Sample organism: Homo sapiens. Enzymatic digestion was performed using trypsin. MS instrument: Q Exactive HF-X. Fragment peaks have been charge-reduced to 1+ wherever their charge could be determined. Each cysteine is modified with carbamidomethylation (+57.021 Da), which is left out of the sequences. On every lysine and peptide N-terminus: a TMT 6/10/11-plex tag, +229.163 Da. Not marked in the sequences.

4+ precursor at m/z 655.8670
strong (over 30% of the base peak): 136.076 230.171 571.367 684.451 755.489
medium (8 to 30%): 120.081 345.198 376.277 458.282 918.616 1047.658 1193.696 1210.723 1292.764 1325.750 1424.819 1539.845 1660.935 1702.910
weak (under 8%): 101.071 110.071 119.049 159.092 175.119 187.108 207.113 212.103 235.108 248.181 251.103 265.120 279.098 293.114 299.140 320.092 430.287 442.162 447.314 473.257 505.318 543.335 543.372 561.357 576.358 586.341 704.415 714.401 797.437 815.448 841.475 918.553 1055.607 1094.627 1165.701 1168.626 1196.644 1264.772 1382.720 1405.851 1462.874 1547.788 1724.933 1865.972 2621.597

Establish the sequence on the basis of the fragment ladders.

The precursor, m/z 655.8670 with charge state 4+, has neutral mass 2619.439 Da.

Start at 19.018 (water plus a proton) and follow the y series from the C-terminus:
y1 376.277: +357.259 = K(+229.16)
y2 447.314: +71.037 = A
y3 561.357: +114.043 = N
y4 918.616: +357.259 = K(+229.16)
y5 1047.658: +129.042 = E
y6 1210.723: +163.065 = Y
y7 1325.750: +115.027 = D
y8 1424.819: +99.069 = V
y9 1539.845: +115.026 = D
y10 1702.910: +163.065 = Y
y11 1865.972: +163.062 = Y
Step from the last y ion to MH+: 754.47 = a stretch of undetermined residues

b series from the N-terminal end, starting value H+ (1.007):
b1 345.198: +344.191 = D with the terminal +229.16
b2 458.282: +113.084 = L/I
b3 571.367: +113.085 = L/I
b4 684.451: +113.084 = L/I
b5 755.489: +71.038 = A
b6 918.553: +163.064 = Y
b8 1196.644: +278.091 = a gap that fits D + Y, or F + M, or M + M(+15.99) (order open)

The peptide assignment is DLLIAYYDVDYEKNAK, for which the calculated mass is 2619.440 Da. Note that the steps do not separate L from I.

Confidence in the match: 99%
Peak identities: [(376.277, "y1"), (447.314, "y2"), (561.357, "y3"), (918.616, "y4"), (1047.658, "y5"), (1210.723, "y6"), (1325.750, "y7"), (1424.819, "y8"), (1539.845, "y9"), (1702.910, "y10"), (1865.972, "y11"), (345.198, "b1"), (458.282, "b2"), (571.367, "b3"), (684.451, "b4"), (755.489, "b5"), (918.553, "b6"), (1196.644, "b8"), (1193.696, "y6-NH3"), (430.287, "a2"), (543.372, "a3"), (207.113, "AY-CO internal"), (235.108, "AY internal"), (251.103, "YD-CO internal"), (265.120, "YE-CO internal"), (279.098, "YD internal"), (293.114, "YE internal"), (442.162, "YYD internal"), (136.076, "Imm-Y"), (230.171, "intact tag")]